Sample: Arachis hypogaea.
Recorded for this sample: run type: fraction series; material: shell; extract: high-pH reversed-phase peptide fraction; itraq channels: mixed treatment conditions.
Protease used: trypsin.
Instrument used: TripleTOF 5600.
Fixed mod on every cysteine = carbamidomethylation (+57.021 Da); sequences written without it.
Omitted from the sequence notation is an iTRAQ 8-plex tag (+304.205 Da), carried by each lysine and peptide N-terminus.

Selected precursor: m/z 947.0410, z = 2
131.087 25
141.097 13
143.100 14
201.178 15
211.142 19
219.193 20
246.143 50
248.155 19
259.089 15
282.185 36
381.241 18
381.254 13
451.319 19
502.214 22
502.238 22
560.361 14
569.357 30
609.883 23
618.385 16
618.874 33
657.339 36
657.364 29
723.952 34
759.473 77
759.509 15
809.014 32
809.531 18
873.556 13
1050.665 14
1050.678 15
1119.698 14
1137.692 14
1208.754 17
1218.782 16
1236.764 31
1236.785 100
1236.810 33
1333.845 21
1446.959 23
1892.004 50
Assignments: y6 at 657.339, b4 at 1050.678, b5 +S at 1137.692, b6 +V at 1236.785, b7 +P at 1333.845, b8++ +L at 723.952, b9++ +A at 759.473, b10++ +V at 809.014, y2-H2O at 259.089, b5-H2O at 1119.698, b6-H2O at 1218.782, b6-H2O++ at 609.883
Matches:
- KLAESVPLAVEE 99%
Precursor error: -21.4 ppm | Matched intensity: 38% | Backbone bonds with an ion: 7 of 11 | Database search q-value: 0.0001 | Neutral mass: 1892.067 Da | Residues the ladder does not order: K1-E4